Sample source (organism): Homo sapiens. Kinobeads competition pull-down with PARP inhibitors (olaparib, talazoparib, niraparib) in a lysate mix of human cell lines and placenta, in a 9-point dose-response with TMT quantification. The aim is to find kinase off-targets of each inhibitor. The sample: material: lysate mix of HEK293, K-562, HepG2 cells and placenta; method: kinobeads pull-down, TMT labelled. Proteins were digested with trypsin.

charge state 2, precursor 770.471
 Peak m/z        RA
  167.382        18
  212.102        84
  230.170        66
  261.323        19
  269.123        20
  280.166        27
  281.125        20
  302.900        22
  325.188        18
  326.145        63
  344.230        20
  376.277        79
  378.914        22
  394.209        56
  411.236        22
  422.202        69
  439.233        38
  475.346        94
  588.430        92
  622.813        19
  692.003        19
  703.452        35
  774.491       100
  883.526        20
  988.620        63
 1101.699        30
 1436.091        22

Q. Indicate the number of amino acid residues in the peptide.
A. 13 residues in total.

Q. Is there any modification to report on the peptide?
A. Yes, modified as follows: a TMT 6/10/11-plex tag on K13.

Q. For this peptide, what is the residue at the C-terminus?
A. K (lysine).

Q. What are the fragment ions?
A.
376.277  y1 +K[TMT6plex]
475.346  y2 +V
588.430  y3 +I
703.452  y4 +D
774.491  y5 +A
988.620  y7 +TL
1101.699  y8 +I
212.102  b3 +GGP
326.145  b4 +N
439.233  b5 +I
422.202  b5-NH3
411.236  a5
269.123  int(GPN)
325.188  int(PNI)
230.170  whole tag

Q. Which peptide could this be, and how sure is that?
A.
#1 GGPNIITLADIVK[TMT6plex] - 0.99

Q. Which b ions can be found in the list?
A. b3, b4 and b5.

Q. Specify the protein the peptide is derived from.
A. Casein kinase II subunit alpha (CSNK2A1, P68400), residues 90 to 102 (shared; other genes: 1).

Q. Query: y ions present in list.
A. y1, y2, y3, y4, y5, y7 and y8.

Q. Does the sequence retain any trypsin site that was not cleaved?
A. No site was missed.